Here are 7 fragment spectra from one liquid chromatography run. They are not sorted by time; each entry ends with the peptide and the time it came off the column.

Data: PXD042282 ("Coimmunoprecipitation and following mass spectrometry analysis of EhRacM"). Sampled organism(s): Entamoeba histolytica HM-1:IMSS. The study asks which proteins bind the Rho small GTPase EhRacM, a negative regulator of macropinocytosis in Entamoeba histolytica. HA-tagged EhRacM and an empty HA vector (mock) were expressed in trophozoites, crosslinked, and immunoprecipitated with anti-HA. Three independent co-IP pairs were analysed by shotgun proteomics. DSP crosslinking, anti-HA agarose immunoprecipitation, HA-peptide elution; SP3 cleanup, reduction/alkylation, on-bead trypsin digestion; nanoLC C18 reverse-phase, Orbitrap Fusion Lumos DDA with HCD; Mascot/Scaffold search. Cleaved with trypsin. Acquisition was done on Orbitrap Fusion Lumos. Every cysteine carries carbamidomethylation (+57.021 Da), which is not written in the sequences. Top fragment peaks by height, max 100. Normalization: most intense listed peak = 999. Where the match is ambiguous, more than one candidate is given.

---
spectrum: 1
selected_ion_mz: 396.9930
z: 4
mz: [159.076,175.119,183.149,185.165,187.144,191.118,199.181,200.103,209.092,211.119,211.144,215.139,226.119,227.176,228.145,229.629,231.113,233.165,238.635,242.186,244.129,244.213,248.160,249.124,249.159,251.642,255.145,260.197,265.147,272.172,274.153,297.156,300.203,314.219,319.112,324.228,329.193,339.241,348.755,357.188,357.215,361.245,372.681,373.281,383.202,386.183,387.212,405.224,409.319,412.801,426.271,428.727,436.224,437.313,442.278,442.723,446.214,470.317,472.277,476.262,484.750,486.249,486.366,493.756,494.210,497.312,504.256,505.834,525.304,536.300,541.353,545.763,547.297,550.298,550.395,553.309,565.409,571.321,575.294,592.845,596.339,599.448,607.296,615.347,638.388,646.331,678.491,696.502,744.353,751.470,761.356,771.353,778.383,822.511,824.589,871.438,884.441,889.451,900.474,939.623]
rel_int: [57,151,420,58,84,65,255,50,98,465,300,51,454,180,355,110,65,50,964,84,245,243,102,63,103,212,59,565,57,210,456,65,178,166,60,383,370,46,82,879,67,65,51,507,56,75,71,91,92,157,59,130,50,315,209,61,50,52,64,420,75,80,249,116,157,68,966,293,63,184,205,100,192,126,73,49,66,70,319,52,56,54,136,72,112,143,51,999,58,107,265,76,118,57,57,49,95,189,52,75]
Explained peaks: {"260.20": "y2", "373.28": "y3", "187.14": "y3^2+", "486.37": "y4", "599.45": "y5", "696.50": "y6", "348.76": "y6^2+", "824.59": "y7", "412.80": "y7^2+", "939.62": "y8", "470.32": "y8^2+", "505.83": "y9^2+", "541.35": "y10^2+", "228.15": "b2", "357.19": "b3", "504.26": "b4", "575.29": "b5", "646.33": "b6", "761.36": "b7", "889.45": "b8", "297.16": "b8^3+", "493.76": "b9^2+", "550.30": "b10^2+", "242.19": "y2-H2O", "211.12": "b2-NH3", "486.25": "b4-H2O", "871.44": "b8-H2O", "436.22": "b8-H2O^2+", "484.75": "b9-H2O^2+", "329.19": "a3", "476.26": "a4", "547.30": "a5", "183.15": "int. PI-CO", "199.18": "int. II-CO", "211.14": "int. PI", "227.18": "int. II", "244.13": "int. DK", "324.23": "int. PII", "339.24": "int. KPI", "437.31": "int. PIIL", "550.40": "int. PIILL"}
Peptide call: AREFAADKPIILLK
Conf.: 99%
Alternatives: none
Elution time: 56.0 minutes

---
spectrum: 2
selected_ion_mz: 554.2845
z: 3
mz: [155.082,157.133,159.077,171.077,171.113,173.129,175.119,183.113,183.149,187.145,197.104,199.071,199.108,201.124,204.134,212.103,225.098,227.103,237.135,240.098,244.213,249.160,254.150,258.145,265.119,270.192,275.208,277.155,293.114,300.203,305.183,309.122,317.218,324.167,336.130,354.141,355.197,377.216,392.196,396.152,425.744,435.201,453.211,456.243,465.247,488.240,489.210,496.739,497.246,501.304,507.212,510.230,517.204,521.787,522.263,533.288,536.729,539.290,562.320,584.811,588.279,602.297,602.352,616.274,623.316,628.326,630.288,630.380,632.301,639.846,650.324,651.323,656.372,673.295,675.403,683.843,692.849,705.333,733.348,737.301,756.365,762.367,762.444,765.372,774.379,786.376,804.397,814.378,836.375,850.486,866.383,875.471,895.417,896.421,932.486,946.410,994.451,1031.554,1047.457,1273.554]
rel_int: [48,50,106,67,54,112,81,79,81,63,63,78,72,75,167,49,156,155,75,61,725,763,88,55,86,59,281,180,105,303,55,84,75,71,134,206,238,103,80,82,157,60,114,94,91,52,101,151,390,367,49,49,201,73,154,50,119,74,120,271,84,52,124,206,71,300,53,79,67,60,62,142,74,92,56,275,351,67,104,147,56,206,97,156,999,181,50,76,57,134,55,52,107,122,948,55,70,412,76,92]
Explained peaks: {"275.21": "y2", "501.30": "y4", "602.35": "y5", "875.47": "y7", "932.49": "y8", "1031.55": "y9", "584.81": "y10^2+", "628.33": "y11^2+", "692.85": "y12^2+", "774.38": "y13^2+", "277.16": "b2", "630.29": "b5", "786.38": "b7", "683.84": "y12-H2O^2+", "765.37": "y13-H2O^2+", "249.16": "a2", "602.30": "a5", "171.11": "int. GI", "197.10": "int. SH-CO", "199.11": "int. TP", "225.10": "int. SH", "227.10": "int. PE", "237.14": "int. HV", "258.15": "int. EK", "265.12": "int. YE-CO", "293.11": "int. YE", "324.17": "int. SHV", "336.13": "int. ESH-H2O", "354.14": "int. ESH", "355.20": "int. PEK", "453.21": "int. ESHV", "456.24": "int. TPEK", "517.20": "int. YESH"}
Peptide call: IYESHVGICTPEKK
Conf.: 99%
Alternatives: none
Elution time: 34.6 minutes

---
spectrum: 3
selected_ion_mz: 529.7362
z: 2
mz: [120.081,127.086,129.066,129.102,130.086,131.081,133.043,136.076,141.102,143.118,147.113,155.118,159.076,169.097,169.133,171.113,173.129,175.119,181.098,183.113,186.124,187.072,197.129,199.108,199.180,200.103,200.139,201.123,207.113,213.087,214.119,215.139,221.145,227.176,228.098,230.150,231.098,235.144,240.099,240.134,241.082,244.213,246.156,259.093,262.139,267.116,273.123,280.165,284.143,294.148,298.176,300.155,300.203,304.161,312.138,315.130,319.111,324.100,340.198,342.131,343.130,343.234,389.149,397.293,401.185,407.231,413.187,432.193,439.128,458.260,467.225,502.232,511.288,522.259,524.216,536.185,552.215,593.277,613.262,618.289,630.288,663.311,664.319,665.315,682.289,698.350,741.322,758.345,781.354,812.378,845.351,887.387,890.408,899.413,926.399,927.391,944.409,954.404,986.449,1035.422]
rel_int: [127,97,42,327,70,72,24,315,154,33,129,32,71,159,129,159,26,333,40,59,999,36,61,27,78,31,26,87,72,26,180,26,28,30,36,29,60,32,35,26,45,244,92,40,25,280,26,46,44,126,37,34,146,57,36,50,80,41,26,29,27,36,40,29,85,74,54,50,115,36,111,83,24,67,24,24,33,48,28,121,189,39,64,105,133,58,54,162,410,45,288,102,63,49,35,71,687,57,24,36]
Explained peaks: {"147.11": "y1", "294.15": "y2", "407.23": "y3", "522.26": "y4", "682.29": "y5", "845.35": "y6", "214.12": "b2", "129.10": "y1-H2O", "130.09": "y1-NH3", "230.15": "y2-CH4SO", "343.23": "y3-CH4SO", "458.26": "y4-CH4SO", "618.29": "y5-CH4SO", "781.35": "y6-CH4SO", "927.39": "y7-NH3", "186.12": "a2", "389.15": "int. CDL", "439.13": "int. YCD", "536.19": "int. CDLM[+15.9949]", "552.22": "int. YCDL", "133.04": "imm C(cam)", "136.08": "imm Y"}
Peptide call: NVYCDLM[+15.9949]K
Conf.: 99%
Alternatives: none
Elution time: 38.9 minutes

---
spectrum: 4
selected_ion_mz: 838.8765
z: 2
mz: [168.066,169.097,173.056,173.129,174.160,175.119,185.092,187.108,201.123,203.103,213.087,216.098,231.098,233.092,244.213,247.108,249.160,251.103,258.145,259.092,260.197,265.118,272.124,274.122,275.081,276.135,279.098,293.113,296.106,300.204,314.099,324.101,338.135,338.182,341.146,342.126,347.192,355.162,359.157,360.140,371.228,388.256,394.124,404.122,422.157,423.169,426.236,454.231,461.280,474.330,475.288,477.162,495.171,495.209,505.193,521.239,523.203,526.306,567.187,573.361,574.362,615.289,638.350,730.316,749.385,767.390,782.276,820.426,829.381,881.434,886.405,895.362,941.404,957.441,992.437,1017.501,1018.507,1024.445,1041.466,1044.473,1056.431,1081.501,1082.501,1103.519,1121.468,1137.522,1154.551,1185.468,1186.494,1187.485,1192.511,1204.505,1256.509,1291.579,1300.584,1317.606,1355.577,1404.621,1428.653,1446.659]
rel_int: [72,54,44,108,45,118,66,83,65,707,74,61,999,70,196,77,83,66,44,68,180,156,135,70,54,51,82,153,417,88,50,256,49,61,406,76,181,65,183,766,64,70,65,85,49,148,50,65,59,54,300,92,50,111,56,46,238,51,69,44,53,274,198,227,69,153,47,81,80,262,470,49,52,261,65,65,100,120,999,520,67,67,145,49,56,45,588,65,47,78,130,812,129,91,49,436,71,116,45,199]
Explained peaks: {"260.20": "y2", "388.26": "y3", "475.29": "y4", "638.35": "y5", "767.39": "y6", "881.43": "y7", "1041.47": "y8", "521.24": "y8^2+", "1154.55": "y9", "1317.61": "y10", "1446.66": "y11", "231.10": "b2", "360.14": "b3", "523.20": "b4", "371.23": "y3-NH3", "749.39": "y6-H2O", "1024.45": "y8-NH3", "1137.52": "y9-NH3", "1300.58": "y10-NH3", "1428.65": "y11-H2O", "213.09": "b2-H2O", "342.13": "b3-H2O", "505.19": "b4-H2O", "203.10": "a2", "495.21": "a4", "216.10": "int. SQ", "233.09": "int. YS-H2O", "251.10": "int. YS", "259.09": "int. EE", "265.12": "int. EY-CO", "274.12": "int. IC", "275.08": "int. CN", "293.11": "int. EY", "404.12": "int. CNE", "422.16": "int. EEY", "567.19": "int. CNEY"}
Peptide call: TEEYICNEYSQLK
Conf.: 99%
Alternatives: none
Likely interfering peptide: GDVSICSAGVDYNYR, charge 2, m/z 838.37; its peaks: b2 173.06, y1 175.12, b3 272.12, y2 338.18, b4 359.16, y4 615.29, y5 730.32, y6 829.38, y7 886.41, y8 957.44, y9 1044.47, y10 1204.51, y12 1404.62
Elution time: 54.7 minutes

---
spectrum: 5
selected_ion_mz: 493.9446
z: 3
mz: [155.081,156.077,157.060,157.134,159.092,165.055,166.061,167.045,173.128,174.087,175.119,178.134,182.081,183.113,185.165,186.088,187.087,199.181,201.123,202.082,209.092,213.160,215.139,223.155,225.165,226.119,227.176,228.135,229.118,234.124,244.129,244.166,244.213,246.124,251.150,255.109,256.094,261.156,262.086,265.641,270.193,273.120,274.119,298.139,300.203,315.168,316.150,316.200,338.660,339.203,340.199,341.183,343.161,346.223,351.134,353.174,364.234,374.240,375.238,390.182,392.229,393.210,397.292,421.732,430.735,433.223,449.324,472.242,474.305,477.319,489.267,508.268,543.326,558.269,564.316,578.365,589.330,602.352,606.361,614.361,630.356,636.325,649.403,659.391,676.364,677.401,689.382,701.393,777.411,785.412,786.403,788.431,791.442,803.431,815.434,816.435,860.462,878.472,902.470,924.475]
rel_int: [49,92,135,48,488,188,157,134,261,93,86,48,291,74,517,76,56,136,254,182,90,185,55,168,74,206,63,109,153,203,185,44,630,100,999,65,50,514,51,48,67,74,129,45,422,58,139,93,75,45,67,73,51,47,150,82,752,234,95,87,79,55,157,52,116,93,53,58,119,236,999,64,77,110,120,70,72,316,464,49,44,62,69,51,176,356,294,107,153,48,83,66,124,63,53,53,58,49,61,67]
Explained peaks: {"261.16": "y2", "374.24": "y3", "489.27": "y4", "602.35": "y5", "689.38": "y6", "803.43": "y7", "251.15": "b2", "364.23": "b3", "477.32": "b4", "606.36": "b5", "677.40": "b6", "339.20": "b6^2+", "791.44": "b7", "878.47": "b8", "244.13": "y2-NH3", "472.24": "y4-NH3", "785.41": "y7-H2O", "786.40": "y7-NH3", "393.21": "y7-H2O^2+", "346.22": "b3-H2O", "659.39": "b6-H2O", "860.46": "b8-H2O", "430.74": "b8-H2O^2+", "223.16": "a2", "449.32": "a4", "578.37": "a5", "649.40": "a6", "173.13": "int. SL-CO", "174.09": "int. NS-CO", "183.11": "int. SL-H2O", "186.09": "int. AN", "199.18": "int. IL-CO", "201.12": "int. SL", "202.08": "int. NS", "227.18": "int. IL", "228.14": "int. LN", "229.12": "int. LD", "255.11": "int. ANS-H2O", "273.12": "int. ANS", "298.14": "int. SLD-H2O", "315.17": "int. NSL", "316.15": "int. SLD", "343.16": "int. DLN"}
Peptide call: LHILEANSLDLNK
Conf.: 99%
Alternatives: none
Elution time: 59.0 minutes

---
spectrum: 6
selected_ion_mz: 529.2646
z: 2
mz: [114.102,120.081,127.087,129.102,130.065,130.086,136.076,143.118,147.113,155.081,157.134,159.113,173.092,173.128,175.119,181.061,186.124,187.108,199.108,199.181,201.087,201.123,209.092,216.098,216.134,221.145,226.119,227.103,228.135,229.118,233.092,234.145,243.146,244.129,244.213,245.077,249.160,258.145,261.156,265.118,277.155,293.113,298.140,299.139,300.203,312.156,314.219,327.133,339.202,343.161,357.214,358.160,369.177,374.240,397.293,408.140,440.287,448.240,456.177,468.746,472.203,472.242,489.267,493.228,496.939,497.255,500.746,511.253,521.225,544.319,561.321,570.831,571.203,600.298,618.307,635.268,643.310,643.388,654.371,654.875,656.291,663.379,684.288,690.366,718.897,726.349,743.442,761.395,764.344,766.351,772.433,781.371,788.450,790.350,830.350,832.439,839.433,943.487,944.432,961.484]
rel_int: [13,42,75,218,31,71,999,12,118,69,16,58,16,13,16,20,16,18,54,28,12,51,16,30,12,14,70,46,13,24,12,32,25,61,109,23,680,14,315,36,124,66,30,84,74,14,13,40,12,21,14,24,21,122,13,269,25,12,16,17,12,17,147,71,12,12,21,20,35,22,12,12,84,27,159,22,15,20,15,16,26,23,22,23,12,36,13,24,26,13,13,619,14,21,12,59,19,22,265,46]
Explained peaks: {"147.11": "y1", "261.16": "y2", "374.24": "y3", "489.27": "y4", "618.31": "y5", "781.37": "y6", "944.43": "y7", "277.16": "b2", "684.29": "b5", "129.10": "y1-H2O", "130.09": "y1-NH3", "243.15": "y2-H2O", "244.13": "y2-NH3", "357.21": "y3-NH3", "472.24": "y4-NH3", "600.30": "y5-H2O", "764.34": "y6-NH3", "249.16": "a2", "656.29": "a5", "201.12": "int. DI-CO", "228.14": "int. IN", "229.12": "int. DI", "245.08": "int. ED", "265.12": "int. YE-CO", "293.11": "int. YE", "299.14": "int. YY-CO", "327.13": "int. YY", "343.16": "int. DIN", "358.16": "int. EDI", "408.14": "int. YED", "456.18": "int. YYE", "472.20": "int. EDIN", "521.23": "int. YEDI", "571.20": "int. YYED", "136.08": "imm Y"}
Peptide call: IYYEDINK
Conf.: 99%
Alternatives: none
Elution time: 42.3 minutes

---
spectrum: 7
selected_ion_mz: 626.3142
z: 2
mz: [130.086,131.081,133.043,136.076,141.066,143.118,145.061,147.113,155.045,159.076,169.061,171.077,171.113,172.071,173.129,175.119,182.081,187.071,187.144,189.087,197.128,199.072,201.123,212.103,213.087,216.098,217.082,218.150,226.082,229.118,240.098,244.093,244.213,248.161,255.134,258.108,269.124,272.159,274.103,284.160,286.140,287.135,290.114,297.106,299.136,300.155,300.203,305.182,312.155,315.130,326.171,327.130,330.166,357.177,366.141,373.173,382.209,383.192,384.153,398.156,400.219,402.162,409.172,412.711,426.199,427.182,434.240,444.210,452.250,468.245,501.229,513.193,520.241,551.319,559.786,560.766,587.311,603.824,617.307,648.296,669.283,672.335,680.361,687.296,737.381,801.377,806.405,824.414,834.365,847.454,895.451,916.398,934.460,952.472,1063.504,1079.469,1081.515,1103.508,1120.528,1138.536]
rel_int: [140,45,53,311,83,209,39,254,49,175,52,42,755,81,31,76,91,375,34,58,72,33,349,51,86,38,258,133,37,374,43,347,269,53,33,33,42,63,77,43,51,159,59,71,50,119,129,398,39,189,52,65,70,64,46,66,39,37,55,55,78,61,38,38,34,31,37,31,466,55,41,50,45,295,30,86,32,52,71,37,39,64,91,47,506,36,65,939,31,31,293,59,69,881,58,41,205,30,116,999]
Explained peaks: {"147.11": "y1", "218.15": "y2", "305.18": "y3", "452.25": "y4", "551.32": "y5", "680.36": "y6", "737.38": "y7", "824.41": "y8", "412.71": "y8^2+", "895.45": "y9", "952.47": "y10", "1081.52": "y11", "1138.54": "y12", "171.11": "b2", "300.16": "b3", "357.18": "b4", "130.09": "y1-NH3", "201.12": "y2-NH3", "434.24": "y4-H2O", "806.41": "y8-H2O", "934.46": "y10-H2O", "1063.50": "y11-H2O", "1120.53": "y12-H2O", "560.77": "y12-H2O^2+", "143.12": "a2", "272.16": "a3", "617.31": "precursor-H2O^2+", "131.08": "int. AS-CO", "141.07": "int. AS-H2O", "145.06": "int. SG", "159.08": "int. AS", "169.06": "int. GE-H2O", "187.07": "int. GE", "216.10": "int. GAS", "226.08": "int. GEG-H2O", "229.12": "int. EV", "240.10": "int. EGA-H2O", "244.09": "int. GEG", "258.11": "int. EGA", "274.10": "int. SGE", "286.14": "int. GEV", "315.13": "int. GEGA", "373.17": "int. SGEV"}
Peptide call: IGEGASGEVFSAK
Conf.: 99%
Alternatives: none
Elution time: 45.2 minutes